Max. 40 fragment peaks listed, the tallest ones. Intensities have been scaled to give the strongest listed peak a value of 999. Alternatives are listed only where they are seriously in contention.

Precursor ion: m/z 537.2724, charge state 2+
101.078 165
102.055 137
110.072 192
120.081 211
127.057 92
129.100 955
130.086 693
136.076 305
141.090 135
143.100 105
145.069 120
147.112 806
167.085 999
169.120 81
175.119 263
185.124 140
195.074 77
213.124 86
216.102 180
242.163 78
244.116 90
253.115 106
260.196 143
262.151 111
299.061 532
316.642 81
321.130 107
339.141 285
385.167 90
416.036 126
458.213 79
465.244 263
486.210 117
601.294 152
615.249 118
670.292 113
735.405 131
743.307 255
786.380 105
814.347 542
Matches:
#1 SGH[Carbamidomethyl]FEQAIK (confidence 60%)
#2 [Carbamidomethyl]-SGHFEQAIK (confidence 10%)
Localization is not certain.
Precursor neutral mass: 1072.530 Da
Peak assignments, taking the likeliest candidate: 102.055 (imm. E); 110.072 (imm. H); 120.081 (imm. F); 129.100 (y1-H2O+); 130.086 (y1-NH3+); 147.112 (y1+); 260.196 (y2+); 321.130 (b3-H2O+); 339.141 (b3+); 458.213 (a4+); 465.244 (y7++); 486.210 (b4+); 615.249 (b5+); 735.405 (y6+); 743.307 (b6+); 814.347 (b7+)

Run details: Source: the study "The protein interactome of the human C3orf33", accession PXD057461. The sample analysed here came from Homo sapiens. Sample details: strain: U2OS; material: cells; genotype: stable expression of 3xFlag-tagged C3orf33; treatment: anti-Flag affinity purification; medium: DMEM high glucose with 10% FBS; extract: anti-Flag bead eluate (3xFlag peptide competition). Peptides were generated by digestion with trypsin. Instrument | Q Exactive.